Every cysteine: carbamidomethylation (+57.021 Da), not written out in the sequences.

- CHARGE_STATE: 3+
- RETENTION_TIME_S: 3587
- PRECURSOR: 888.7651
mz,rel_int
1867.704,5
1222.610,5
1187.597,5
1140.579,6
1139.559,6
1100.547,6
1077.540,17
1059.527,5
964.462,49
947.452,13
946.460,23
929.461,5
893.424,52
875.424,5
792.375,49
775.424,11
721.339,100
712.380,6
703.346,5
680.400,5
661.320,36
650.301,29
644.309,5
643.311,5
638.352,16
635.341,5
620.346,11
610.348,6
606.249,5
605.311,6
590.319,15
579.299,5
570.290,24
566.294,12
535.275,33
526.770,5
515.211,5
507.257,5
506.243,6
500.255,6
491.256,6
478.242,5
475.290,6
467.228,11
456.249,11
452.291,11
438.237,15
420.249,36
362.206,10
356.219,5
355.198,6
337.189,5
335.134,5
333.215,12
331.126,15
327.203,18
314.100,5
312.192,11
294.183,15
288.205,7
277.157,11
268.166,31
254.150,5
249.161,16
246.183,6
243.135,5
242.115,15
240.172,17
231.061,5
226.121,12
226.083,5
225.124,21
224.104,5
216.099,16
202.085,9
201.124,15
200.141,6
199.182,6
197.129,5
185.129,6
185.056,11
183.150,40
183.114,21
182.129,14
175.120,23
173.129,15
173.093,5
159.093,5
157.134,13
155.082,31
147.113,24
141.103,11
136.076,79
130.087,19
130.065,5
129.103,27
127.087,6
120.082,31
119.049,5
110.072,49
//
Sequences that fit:
* SGPITSIAFSENGYYLATAADDSSVK (very high, 99%)
Modified residues: none | Calculated mass: 2663.2603 Da | Precursor mass error: +5.0 ppm | Explained intensity: 62% | Cleavages seen: 14 of 25 | Protein: Pre-mRNA-processing factor 19 (PRPF19, Q9UMS4) | Location: 392-417 | Precursor neutral mass: 2663.273 Da | Order taken from the database: S1-P3, S6-Y15
Explained peaks: 721.339 [y7], 136.076 [immonium Y], 893.424 [y9], 964.462 [y10], 792.375 [y8], 420.249 [y4], 535.275 [y5], 268.166 [int GPI], 120.082 [immonium F], 155.082 [int GP], 650.301 [y6], 129.103 [y1-H2O], 147.113 [y1], 946.460 [y10-H2O], 183.114 [int SI-H2O], 130.087 [y1-NH3], 327.203 [a4], 1077.540 [y11], 249.161 [int YL-CO], 638.352 [b7-H2O], 438.237 [b5-H2O], 173.129 [int SI-CO], 294.183 [int PIT-H2O], 331.126 [int SEN], 242.115 [b3], 201.124 [int SI], 157.134 [int IA-CO], 333.215 [y3], 312.192 [int PIT], 456.249 [b5], 277.157 [int YL], 355.198 [b4], 185.129 [int IA], 127.087 [int GP-CO], 246.183 [y2], 335.134 [int NGY], 224.104 [b3-H2O], 337.189 [b4-H2O], 1059.527 [y11-H2O], 173.093 [int AT], 231.061 [int DD], 1222.610 [y12-H2O]

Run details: The sample material stems from Homo sapiens. The fragments were produced by HCD.